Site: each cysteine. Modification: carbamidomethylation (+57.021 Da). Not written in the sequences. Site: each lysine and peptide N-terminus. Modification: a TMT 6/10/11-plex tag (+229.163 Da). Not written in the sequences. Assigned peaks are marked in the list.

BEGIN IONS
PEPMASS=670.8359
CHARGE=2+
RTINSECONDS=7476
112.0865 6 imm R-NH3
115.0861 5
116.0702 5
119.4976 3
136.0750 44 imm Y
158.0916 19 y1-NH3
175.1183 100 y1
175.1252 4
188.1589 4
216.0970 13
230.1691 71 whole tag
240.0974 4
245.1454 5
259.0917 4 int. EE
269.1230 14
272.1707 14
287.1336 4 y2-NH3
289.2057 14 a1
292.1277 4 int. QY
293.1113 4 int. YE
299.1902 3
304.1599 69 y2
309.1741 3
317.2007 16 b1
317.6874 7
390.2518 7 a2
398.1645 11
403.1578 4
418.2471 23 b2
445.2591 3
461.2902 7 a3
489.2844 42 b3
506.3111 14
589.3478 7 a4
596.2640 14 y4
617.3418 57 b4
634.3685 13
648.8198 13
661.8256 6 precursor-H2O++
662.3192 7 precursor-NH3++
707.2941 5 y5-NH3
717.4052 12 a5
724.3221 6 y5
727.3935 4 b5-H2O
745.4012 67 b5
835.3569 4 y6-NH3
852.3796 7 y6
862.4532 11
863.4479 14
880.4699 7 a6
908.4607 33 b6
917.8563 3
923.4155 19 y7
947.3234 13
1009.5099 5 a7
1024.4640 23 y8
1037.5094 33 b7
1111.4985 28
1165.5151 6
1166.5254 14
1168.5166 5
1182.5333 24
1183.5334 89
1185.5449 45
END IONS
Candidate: STAQQYEER
Match confidence: confident, 99%
PTMs: only the fixed ones
Elemental formula: C53[13C]4H90N15[15N]O21
Calculated mass: 1339.6571 Da
Precursor mass error: +0.1 ppm
Explained intensity: 66%
Cleavages seen: 8 of 8
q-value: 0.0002
Organism: Chlamydomonas reinhardtii
Order taken from the database: none

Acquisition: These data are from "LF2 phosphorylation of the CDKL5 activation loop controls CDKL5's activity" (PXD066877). The analysed material came from Chlamydomonas reinhardtii. Protein cleavage by trypsin. The data were collected using HCD fragmentation.